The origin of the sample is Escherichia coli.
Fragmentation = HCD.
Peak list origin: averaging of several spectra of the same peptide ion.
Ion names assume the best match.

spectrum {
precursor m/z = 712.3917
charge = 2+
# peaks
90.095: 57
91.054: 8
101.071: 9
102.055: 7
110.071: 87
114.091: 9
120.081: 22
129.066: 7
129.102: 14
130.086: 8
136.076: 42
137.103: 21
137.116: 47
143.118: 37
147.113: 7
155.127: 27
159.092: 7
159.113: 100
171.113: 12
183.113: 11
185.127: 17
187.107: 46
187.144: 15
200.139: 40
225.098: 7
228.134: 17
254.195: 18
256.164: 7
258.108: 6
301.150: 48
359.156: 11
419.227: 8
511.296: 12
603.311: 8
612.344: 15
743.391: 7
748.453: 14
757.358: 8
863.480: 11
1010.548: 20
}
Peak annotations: [(155.127, "y1 +K[Label:13C(6)15N(2)]"), (254.195, "y2 +V"), (511.296, "y5 +GAE"), (612.344, "y6 +T"), (748.453, "y7 +K[Label:13C(6)15N(2)]"), (863.480, "y8 +D"), (1010.548, "y9 +F"), (187.107, "b2 +SV"), (301.150, "b3 +N"), (137.116, "y1-H2O"), (159.113, "a2"), (258.108, "int. GAE"), (359.156, "int. TGAE"), (102.055, "Imm-E"), (120.081, "Imm-F")]
Possible sequences: {"SVNIFDK[Label:13C(6)15N(2)]TGAEVK[Label:13C(6)15N(2)]": 0.99}
Modifications: a heavy SILAC label on K7 and a heavy SILAC label on K13; Molecular formula: C50[13C]12H102N12[15N]4O21; Bonds covered: 9 of 12; Source protein: Glutamine--fructose-6-phosphate aminotransferase [isomerizing] (glmS, P17169); Species: Escherichia coli